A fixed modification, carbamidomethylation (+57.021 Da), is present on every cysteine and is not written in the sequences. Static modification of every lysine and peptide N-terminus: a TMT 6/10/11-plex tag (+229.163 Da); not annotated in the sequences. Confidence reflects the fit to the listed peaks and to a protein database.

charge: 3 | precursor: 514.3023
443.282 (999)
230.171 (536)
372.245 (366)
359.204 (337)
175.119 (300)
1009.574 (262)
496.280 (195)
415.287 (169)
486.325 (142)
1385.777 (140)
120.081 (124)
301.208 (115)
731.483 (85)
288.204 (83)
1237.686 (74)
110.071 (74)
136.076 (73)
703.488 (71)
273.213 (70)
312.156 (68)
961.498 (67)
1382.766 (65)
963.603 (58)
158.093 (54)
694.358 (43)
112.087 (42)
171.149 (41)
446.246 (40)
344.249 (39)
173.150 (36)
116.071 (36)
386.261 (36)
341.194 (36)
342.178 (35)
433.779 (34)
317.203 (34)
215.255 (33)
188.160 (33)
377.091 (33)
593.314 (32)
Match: SEFTLMAKR (90%)
Monoisotopic mass: 1539.8849 Da | Share of listed intensity explained: 24% | Cleavages seen: 5 of 8 | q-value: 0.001 | Protein: Syntaxin-5 (STX5, Q13190) | Residues: 92-100 | Protein's organism: Homo sapiens | Observed mass: 1539.885 Da
Marked peaks: 175.12 y1+ +R, 317.20 b1+ +S, 446.25 b2+ +E, 593.31 b3+ +F, 694.36 b4+ +T, 158.09 y1-NH3+, 112.09 immonium R-NH3, 120.08 immonium F, 230.17 whole tag

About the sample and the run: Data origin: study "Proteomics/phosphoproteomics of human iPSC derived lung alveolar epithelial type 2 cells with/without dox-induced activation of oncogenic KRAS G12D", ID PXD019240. Source species: Homo sapiens. Experimental condition: strain: iPSC line with NKX2-1 GFP and SFTPC tdTomato reporters; material: iPSC-derived alveolar epithelial type 2 cells; genotype: doxycycline-inducible KRAS G12D in AAVS1; extract: whole proteome; tmt mix: doxycycline vs vehicle. Protein cleavage by trypsin. Analysis was carried out on Q Exactive HF-X. Fragments with a clear isotope pattern were recalculated as singly charged ions.